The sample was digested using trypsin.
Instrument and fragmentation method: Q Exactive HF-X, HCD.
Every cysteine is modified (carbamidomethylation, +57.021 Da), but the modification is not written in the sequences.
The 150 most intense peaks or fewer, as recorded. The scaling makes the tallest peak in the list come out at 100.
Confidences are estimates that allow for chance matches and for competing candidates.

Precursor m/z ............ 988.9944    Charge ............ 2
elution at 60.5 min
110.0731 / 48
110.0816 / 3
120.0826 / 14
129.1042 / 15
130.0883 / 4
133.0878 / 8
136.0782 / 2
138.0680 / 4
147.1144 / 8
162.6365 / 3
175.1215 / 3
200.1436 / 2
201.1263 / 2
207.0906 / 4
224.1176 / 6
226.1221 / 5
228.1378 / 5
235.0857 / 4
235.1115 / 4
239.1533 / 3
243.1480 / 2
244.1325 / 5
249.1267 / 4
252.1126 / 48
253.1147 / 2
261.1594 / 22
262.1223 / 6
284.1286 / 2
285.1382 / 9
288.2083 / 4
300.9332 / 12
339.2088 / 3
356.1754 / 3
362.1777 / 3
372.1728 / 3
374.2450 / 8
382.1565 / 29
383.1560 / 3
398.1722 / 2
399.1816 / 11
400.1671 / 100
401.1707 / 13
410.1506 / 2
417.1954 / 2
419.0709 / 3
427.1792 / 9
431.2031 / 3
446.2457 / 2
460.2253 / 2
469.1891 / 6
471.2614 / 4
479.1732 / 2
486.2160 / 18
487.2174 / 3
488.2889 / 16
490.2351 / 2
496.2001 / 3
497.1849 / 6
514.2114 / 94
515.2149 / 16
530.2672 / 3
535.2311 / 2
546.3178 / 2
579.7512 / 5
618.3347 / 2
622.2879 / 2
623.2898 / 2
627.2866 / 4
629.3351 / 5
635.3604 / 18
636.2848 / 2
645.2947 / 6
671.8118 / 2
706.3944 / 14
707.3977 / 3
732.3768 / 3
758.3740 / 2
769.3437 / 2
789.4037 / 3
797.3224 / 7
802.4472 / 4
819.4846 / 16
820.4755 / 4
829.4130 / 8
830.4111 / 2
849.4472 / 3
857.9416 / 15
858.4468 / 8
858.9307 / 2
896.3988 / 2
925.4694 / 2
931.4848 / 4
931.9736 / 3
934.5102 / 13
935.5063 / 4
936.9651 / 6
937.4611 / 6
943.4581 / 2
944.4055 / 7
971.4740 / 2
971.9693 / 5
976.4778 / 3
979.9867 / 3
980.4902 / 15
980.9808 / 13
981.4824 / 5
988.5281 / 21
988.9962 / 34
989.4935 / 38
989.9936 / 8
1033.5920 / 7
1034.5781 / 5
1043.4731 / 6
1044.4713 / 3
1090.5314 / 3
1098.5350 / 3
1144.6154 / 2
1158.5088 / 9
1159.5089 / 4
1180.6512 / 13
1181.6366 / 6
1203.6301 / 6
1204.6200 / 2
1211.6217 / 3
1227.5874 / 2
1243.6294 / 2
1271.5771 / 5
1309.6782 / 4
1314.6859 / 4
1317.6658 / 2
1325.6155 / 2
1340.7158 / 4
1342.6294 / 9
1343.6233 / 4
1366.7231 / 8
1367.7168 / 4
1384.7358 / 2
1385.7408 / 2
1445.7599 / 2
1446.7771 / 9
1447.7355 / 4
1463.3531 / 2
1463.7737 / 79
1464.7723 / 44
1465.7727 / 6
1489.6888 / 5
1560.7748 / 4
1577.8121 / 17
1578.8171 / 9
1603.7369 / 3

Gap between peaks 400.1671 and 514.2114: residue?
Measured gap 114.0443 versus residue mass 114.0429: a match to asparagine (N).

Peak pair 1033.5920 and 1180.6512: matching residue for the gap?
The match is phenylalanine (F): gap 147.0592, residue mass 147.0684.

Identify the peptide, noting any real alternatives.
DFHNPGEFVDLAFNLNK (99%)

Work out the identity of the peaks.
147.1144 = y1; 261.1594 = y2; 374.2450 = y3; 488.2889 = y4; 635.3604 = y5; 706.3944 = y6; 819.4846 = y7; 934.5102 = y8; 1033.5920 = y9; 1180.6512 = y10; 1309.6782 = y11; 1366.7231 = y12; 1463.7737 = y13; 1577.8121 = y14; 789.4037 = y14 2+; 857.9416 = y15 2+; 931.4848 = y16 2+; 400.1671 = b3; 514.2114 = b4; 797.3224 = b7; 944.4055 = b8; 1043.4731 = b9; 1158.5088 = b10; 579.7512 = b10 2+; 1271.5771 = b11; 1342.6294 = b12; 671.8118 = b12 2+; 1489.6888 = b13; 1603.7369 = b14; 129.1042 = y1-H2O; 130.0883 = y1-NH3; 243.1480 = y2-H2O; 244.1325 = y2-NH3; 471.2614 = y4-NH3; 618.3347 = y5-NH3; 802.4472 = y7-NH3; 1445.7599 = y13-H2O; 1560.7748 = y14-NH3; 382.1565 = b3-H2O; 496.2001 = b4-H2O; 497.1849 = b4-NH3; 627.2866 = b11-H2O 2+; 235.1115 = a2; 372.1728 = a3; 486.2160 = a4; 979.9867 = precursor-H2O 2+; 980.4902 = precursor-NH3 2+; 988.9962 = precursor 2+; 200.1436 = internal-NL-CO; 224.1176 = internal-HN-CO; 228.1378 = internal-NL; 252.1126 = internal-HN; 262.1223 = internal-FN; 284.1286 = internal-PGE; 285.1382 = internal-FH; 362.1777 = internal-FVD; 398.1722 = internal-NPGE; 399.1816 = internal-FHN; 446.2457 = internal-LAFN; 530.2672 = internal-PGEFV; 645.2947 = internal-PGEFVD; 110.0731 = Imm-H; 120.0826 = Imm-F; 253.1147 = internal-HN 13C; 383.1560 = b3-H2O 13C; 401.1707 = b3 13C; 487.2174 = a4 13C; 515.2149 = b4 13C; 707.3977 = y6 13C; 858.4468 = y15 2+ 13C; 935.5063 = y8 13C; 989.4935 = precursor 2+ 13C; 989.9936 = precursor 2+ 13C2; 1044.4713 = b9 13C; 1159.5089 = b10 13C; 1343.6233 = b12 13C; 1367.7168 = y12 13C; 1464.7723 = y13 13C; 1465.7727 = y13 13C2; 1578.8171 = y14 13C

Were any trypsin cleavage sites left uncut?
There are none.

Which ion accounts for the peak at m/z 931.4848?
m/z 931.4848 is y16 2+: the last 16 residues (FHNPGEFVDLAFNLNK), charge 2+.

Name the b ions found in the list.
b3, b4, b7, b8, b9, b10, b11, b12, b13 and b14.